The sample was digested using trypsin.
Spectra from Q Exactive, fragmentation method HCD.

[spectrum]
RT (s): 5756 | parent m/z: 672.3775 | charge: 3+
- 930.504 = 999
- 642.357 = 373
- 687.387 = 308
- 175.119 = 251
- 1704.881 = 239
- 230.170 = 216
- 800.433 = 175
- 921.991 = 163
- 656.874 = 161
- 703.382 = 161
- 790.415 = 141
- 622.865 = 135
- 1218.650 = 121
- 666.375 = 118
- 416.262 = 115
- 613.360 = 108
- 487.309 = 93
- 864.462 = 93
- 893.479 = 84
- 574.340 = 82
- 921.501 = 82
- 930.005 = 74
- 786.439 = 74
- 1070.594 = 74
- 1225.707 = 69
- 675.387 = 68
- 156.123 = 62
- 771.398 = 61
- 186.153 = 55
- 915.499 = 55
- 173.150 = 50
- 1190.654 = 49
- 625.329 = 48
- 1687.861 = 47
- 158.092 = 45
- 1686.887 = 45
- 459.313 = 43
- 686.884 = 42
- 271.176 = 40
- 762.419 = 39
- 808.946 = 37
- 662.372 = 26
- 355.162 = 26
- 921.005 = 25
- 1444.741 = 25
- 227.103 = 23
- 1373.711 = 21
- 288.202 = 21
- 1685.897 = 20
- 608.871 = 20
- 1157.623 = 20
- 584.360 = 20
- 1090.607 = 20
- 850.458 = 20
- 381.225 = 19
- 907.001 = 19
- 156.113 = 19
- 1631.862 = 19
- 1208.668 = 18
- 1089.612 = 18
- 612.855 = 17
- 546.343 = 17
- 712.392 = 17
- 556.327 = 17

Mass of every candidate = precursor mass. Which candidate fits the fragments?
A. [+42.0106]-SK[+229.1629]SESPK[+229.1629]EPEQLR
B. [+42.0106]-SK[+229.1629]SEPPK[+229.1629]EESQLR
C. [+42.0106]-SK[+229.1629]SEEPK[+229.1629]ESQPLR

Choice A, [+42.0106]-SK[+229.1629]SESPK[+229.1629]EPEQLR. Matched b and y ions per candidate: 17 for A, 10 for B and 8 for C.

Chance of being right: 0.99
Annotation: 175.12 y1+, 288.20 y2+, 416.26 y3+, 642.36 y5+, 771.40 y6+, 1225.71 y8+, 613.36 y8++, 656.87 y9++, 487.31 b2+, 574.34 b3+, 703.38 b4+, 790.42 b5+, 622.87 b7++, 687.39 b8++, 800.43 b10++, 864.46 b11++, 921.01 b12++, 158.09 y1-NH3+, 271.18 y2-NH3+, 625.33 y5-NH3+, 712.39 y10-H2O++, 556.33 b3-H2O+, 459.31 a2+, 546.34 a3+, 675.39 a4+, 762.42 a5+, 666.38 prec-H2O+++, 227.10 EP internal, 355.16 PEQ internal, 584.36 PK[+229.1629]E internal, 230.17 whole tag